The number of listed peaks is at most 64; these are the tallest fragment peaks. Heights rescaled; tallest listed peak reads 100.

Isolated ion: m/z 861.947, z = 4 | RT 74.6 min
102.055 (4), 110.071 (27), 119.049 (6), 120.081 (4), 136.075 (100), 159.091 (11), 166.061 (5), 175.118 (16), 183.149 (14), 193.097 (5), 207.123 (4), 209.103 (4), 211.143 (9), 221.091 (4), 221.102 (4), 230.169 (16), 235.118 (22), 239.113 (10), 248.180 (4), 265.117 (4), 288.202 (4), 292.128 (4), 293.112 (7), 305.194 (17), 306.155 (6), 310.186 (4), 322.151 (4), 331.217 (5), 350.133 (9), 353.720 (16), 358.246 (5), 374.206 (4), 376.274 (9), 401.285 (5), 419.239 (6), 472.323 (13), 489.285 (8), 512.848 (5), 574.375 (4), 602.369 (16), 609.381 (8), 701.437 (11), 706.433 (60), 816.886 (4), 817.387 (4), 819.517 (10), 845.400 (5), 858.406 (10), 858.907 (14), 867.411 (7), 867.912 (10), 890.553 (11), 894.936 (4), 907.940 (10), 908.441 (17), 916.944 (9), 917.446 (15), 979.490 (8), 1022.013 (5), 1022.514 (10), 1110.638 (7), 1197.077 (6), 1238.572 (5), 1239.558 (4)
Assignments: y1 +R at 175.118 | y2 +L at 288.202 | y3 +I at 401.285 | y4 +A at 472.323 | y5 +H at 609.381 | y5 2+ at 305.194 | y6 +P at 706.433 | y6 2+ at 353.720 | y7 +L at 819.517 | y8 +A at 890.553 | y10 +GY at 1110.638 | b1 +(tmt)-T at 331.217 | b3 +TG at 489.285 | b4 +I at 602.369 | b5 +V at 701.437 | b7 +M(diox)D at 979.490 | b10 +SGD at 1238.572 | b14 2+ at 816.886 | b15 2+ +T at 867.411 | b16 2+ +V at 916.944 | b18 2+ +PI at 1022.013 | b15-H2O 2+ at 858.406 | b16-H2O 2+ at 907.940 | a4 at 574.375 | PI-CO internal at 183.149 | GY-CO internal at 193.097 | PH-CO internal at 207.123 | HA internal at 209.103 | PI internal at 211.143 | GY internal at 221.091 | TH-H2O internal at 221.102 | PH internal at 235.118 | TH internal at 239.113 | YE-CO internal at 265.117 | GYA internal at 292.128 | YE internal at 293.112 | PHA internal at 306.155 | YEG internal at 350.133 | PIY internal at 374.206 | ALPH internal at 419.239 | imm(E) at 102.055 | imm(H) at 110.071 | imm(Y) at 136.075 | intact tag at 230.169 | b14 2+ iso1 at 817.387 | b15-H2O 2+ iso1 at 858.907 | b15 2+ iso1 at 867.912 | b16-H2O 2+ iso1 at 908.441 | b16 2+ iso1 at 917.446 | b18 2+ iso1 at 1022.514
Candidates, best first:
1) (tmt)-TTGIVM(diox)DSGDGVTHTVPIYEGYALPHAILR [high, 90%]
Modifications: a TMT 6/10/11-plex tag on the N-terminus and dioxidation on M6 | Formula: C150[13C]4H243N38[15N]O48S | Residues whose order the peaks leave open: T2-G3, M6-D7, S8-D10, G11-H14, P17-I18, Y19-E20, G21-Y22

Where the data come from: The sample material stems from Mus musculus. Conditions of this sample: material: CD4+ T cell blasts; extract: streptavidin affinity purification; mixed: p110δ-AviTag vs control pull-down, unstimulated vs TCR-stimulated. Proteolysis was carried out with trypsin. Peptides were fragmented with HCD and the spectra were recorded on Q Exactive Plus.